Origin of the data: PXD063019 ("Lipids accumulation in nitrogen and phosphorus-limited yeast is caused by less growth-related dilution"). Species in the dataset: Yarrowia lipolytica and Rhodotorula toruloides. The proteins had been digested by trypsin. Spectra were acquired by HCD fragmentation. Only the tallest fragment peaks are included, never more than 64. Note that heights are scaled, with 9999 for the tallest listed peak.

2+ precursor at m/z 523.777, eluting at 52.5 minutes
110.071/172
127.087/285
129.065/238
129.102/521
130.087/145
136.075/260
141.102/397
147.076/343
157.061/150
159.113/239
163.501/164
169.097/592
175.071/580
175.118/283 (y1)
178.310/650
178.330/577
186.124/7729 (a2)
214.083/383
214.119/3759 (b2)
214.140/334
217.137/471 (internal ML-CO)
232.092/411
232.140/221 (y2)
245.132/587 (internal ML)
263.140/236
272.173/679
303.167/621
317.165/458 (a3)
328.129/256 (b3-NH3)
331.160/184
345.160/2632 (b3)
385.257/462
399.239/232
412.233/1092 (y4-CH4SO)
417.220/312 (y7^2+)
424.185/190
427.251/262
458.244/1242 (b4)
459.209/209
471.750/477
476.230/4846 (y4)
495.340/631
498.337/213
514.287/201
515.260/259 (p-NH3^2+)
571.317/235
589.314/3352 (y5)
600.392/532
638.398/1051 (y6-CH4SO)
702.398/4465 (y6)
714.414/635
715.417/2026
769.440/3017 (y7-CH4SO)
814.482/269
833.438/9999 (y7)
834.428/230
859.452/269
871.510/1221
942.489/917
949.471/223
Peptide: NVMLLPM(+15.99)GR
Match probability: 0.99
Not ruled out: -
Modified residues: oxidation on M7 | Formula: C44H79N13O12S2 | Calculated mass: 1045.5413 Da | Matched intensity: 72% | Bonds covered: 6 of 8 | Precursor neutral mass: 1045.539 Da | Stretches of unproven order: N1-V2, P6-M7
Looks chimeric with: SSGVDTLLPR/2 at m/z 522.79, with b2 175.07, b3 232.09, y2 272.17, b4 331.16, y3 385.26, y4 498.34, y6 714.41